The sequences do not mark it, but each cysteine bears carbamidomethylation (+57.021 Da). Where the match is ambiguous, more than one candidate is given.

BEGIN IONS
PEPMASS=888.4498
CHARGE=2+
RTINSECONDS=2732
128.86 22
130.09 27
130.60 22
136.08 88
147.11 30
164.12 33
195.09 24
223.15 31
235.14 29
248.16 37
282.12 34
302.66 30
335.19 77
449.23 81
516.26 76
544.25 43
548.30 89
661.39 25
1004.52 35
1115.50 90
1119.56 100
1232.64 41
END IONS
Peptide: VYSGHLDSGAQIVNSTK
P(correct): 0.99
PTMs: none
Molecular formula: C76H122N22O27
Calculated mass: 1774.8850 Da
Mass error: +0.0 ppm
Measured neutral mass: 1774.885 Da
Residues the ladder does not order: V1-H5, S8-Q11
Explained peaks: y1 +K 147.11, y2 +T 248.16, y3 +S 335.19, y4 +N 449.23, y5 +V 548.30, y6 +I 661.39, y10 1004.52, y11 +D 1119.56, y12 +L 1232.64, b5 544.25, b11 1115.50, y1-NH3 130.09, a2 235.14, a5 516.26, internal-GH 195.09, internal-SGH 282.12, imm(Y) 136.08

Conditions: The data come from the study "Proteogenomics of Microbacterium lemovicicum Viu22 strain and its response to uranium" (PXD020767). Sample: Microbacterium sp. LEw-1055. Recorded for this sample: strain: Viu22. Proteins were digested with trypsin. MS/MS acquired on Q Exactive HF.